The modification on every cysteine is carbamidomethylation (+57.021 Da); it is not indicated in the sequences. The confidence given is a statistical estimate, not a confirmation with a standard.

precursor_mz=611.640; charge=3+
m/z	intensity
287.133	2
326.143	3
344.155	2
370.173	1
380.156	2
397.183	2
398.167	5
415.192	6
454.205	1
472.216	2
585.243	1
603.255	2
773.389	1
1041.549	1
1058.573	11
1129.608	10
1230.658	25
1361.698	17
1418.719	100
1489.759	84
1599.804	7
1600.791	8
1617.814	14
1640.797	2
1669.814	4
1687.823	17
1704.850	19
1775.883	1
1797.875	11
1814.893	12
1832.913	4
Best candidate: GASQAGMTGYGRPRQ[Ammonia-loss]IIS [very low]
Precursor neutral mass: 1831.898 Da
Ions assigned: {"287.133": "int(ASQ)", "326.143": "b4-H2O", "344.155": "b4", "397.183": "b5-H2O", "398.167": "b5-NH3", "415.192": "b5", "454.205": "b6-H2O", "472.216": "b6", "585.243": "b7-H2O", "603.255": "b7", "1129.608": "y10", "1230.658": "y11", "1361.698": "y12", "1418.719": "y13", "1489.759": "y14", "1599.804": "y15-H2O", "1600.791": "y15-NH3", "1617.814": "y15", "1687.823": "y16-NH3", "1704.850": "y16", "1775.883": "y17", "1832.913": "p"}

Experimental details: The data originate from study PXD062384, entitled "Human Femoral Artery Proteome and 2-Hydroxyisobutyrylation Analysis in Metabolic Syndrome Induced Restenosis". The sample is from Homo sapiens. Digestion was done with trypsin. MS instrument: timsTOF Pro. These are deconvoluted peaks, so an ion of higher charge, the precursor included, can appear at its 1+ m/z.